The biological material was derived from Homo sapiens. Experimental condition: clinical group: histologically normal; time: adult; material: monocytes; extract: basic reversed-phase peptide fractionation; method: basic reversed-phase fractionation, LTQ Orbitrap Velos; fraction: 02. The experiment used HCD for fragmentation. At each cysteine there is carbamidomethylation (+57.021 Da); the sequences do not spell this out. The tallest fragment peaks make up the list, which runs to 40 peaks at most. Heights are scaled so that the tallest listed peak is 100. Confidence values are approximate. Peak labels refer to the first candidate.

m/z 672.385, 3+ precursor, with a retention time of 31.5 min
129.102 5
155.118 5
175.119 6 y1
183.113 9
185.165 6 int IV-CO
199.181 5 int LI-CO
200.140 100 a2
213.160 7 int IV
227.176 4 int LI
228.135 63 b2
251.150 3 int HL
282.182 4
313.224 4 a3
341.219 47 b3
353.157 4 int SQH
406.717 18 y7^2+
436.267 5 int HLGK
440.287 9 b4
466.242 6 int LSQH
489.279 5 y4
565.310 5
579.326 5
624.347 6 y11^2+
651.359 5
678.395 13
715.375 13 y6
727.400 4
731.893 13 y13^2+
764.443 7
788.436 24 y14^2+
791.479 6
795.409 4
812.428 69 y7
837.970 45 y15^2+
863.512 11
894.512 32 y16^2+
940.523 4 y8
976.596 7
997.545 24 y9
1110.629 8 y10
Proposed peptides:
  NLIVLSQHLGKPPEVTNR	confident, 99%
Molecular formula: C89H151N27O26 | Theoretical neutral mass: 2014.1324 Da | Explained intensity: 85% | Bonds covered: 12 of 17 | Protein match: Coatomer subunit epsilon (COPE, O14579) | Order taken from the database: N1-L2, S6-Q7, P13-E14, V15-N17